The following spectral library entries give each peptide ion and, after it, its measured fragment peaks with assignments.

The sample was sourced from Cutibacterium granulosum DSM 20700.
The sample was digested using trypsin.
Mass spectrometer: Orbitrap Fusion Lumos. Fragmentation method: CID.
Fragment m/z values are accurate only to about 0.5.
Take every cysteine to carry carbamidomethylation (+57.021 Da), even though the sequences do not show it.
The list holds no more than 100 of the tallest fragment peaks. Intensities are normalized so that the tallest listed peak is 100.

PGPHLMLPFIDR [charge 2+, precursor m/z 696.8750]
<peaks>
891.52:100 (y(7))
647.32:88 (y(5))
760.49:59 (y(6))
502.32:57 (b(5))
892.46:49 (y(7) iso1)
746.39:46 (b(7))
1004.69:45 (y(8))
619.92:45 (y(10)(2+))
633.42:43 (b(6))
755.77:37
648.70:32 (y(11)(2+))
829.56:32
474.34:29 (a(5))
688.33:29
1218.75:28 (b(11))
389.29:24 (b(4))
756.54:24
1005.60:23 (y(8) iso1)
687.70:23
630.42:21 (y(5)-NH3)
235.06:19
681.36:16
577.32:16
634.32:15 (b(6) iso1)
664.24:15
747.47:14 (b(7) iso1)
850.89:14
452.41:12
873.15:12
624.32:12
718.43:12
1048.55:12
741.32:11
854.53:11
503.29:11 (b(5) iso1)
830.42:10
1219.73:10 (b(11) iso1)
812.52:10
244.15:10
621.65:10
682.39:10
761.50:10 (y(6) iso1)
902.65:10
578.26:9
901.52:9
794.82:9
823.56:9
678.60:9
632.29:9
611.08:9
571.82:8
677.23:8
442.32:8
1141.70:8 (y(9))
713.27:8
609.09:8
565.38:8
923.72:8
588.27:8
690.37:8
660.55:8
479.20:8
831.33:8
460.26:8
579.43:8
613.84:7
992.64:7
680.59:7
430.18:7
639.35:7
911.67:7
431.27:7
784.84:7
274.10:7
938.70:7
414.26:7
615.20:7
684.07:7
475.28:7
990.63:6 (b(9))
576.41:6
1122.76:6
807.37:6
855.66:6
504.85:6
428.23:6
561.39:6
836.75:6
508.90:6
874.21:6
488.23:6
936.69:6
581.27:6
547.38:6
658.27:6
813.33:6
772.73:6
762.97:6
584.44:6
623.44:5
</peaks>
Reliability: 99%